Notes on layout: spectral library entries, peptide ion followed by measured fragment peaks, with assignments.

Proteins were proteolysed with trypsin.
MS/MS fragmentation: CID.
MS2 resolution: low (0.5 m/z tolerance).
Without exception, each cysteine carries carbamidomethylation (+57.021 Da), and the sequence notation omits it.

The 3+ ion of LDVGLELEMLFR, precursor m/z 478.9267
150.87/10
209.05/9
283.57/16 [y(4) 2+]
284.81/10
307.57/11
322.10/69 [y(2)]
344.03/12
348.16/29 [y(5) 2+]
348.91/9
370.87/28 [b(7) 2+]
371.99/74
372.93/18
378.87/13
394.96/14
404.26/12
405.26/47
411.18/10
416.85/10
422.94/18
429.15/18
435.33/58 [b(8) 2+ or y(3)]
436.19/15
442.84/27
450.74/11
458.45/54
460.23/43
461.15/100
462.01/14
463.09/22
464.92/10
466.69/20
469.32/66 [y(7) 2+]
470.23/56
471.91/11
498.05/41 [b(5)]
498.98/22
500.90/16 [b(9) 2+]
530.25/9
557.02/16
557.85/24
561.84/25
566.17/59 [y(4)]
567.40/12
578.40/11
594.79/21
603.85/28 [y(10) 2+]
604.91/19
605.52/16
609.11/11
617.54/14
625.02/15
627.35/37 [b(6)]
630.77/12 [b(11) 2+]
652.56/12
661.26/34 [y(11) 2+]
666.43/22
695.03/15
696.08/12
740.23/25 [b(7)]
808.17/13 [y(6)]
869.29/47 [b(8)]
870.73/9
901.34/18
1001.60/9
Assignment confidence: 99%